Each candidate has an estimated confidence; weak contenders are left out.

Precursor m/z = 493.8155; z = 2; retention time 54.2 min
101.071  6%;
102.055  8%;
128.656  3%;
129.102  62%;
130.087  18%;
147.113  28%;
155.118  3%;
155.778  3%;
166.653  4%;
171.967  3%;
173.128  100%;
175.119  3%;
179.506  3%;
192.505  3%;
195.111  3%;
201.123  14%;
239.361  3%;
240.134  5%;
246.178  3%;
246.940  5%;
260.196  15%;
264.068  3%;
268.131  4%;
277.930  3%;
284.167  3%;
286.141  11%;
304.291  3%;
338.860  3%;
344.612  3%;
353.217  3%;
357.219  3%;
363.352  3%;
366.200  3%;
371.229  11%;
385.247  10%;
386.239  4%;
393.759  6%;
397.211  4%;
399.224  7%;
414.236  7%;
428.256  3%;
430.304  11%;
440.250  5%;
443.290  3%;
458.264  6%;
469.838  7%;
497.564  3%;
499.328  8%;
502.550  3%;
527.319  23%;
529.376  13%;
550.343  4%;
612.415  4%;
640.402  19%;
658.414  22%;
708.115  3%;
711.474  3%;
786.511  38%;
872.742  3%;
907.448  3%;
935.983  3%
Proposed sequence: TVKEVGLLK
Probability correct: 0.99
Modifications: none
Molecular formula: C45H83N11O13
Calculated monoisotopic mass: 985.6172 Da
Share of listed intensity explained: 71%
Bonds covered: 7 of 8
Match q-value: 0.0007
Order not fixed by the main ion series: G6-L7
Explained peaks: 173.128 is a2, 129.102 is y1-H2O, 786.511 is y7, 147.113 is y1, 658.414 is y6, 640.402 is y6-H2O, 130.087 is y1-NH3, 260.196 is y2, 201.123 is b2, 529.376 is y5, 430.304 is y4, 286.141 is int(EVG), 385.247 is y7-NH3^2+, 102.055 is Imm-E, 399.224 is int(EVGL), 414.236 is int(KEVG), 458.264 is b4, 393.759 is y7^2+, 440.250 is b4-H2O, 268.131 is int(EVG-H2O), 443.290 is y8^2+

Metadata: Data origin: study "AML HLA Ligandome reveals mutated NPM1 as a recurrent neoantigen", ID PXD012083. The sample under study is from Homo sapiens. The sample: material: peripheral blood mononuclear cells; clinical group: acute myeloid leukemia; extract: HLA-bound peptides (immunoprecipitation). Keep in mind that nobody digested this sample with a protease before measuring it. Dissociation method: HCD.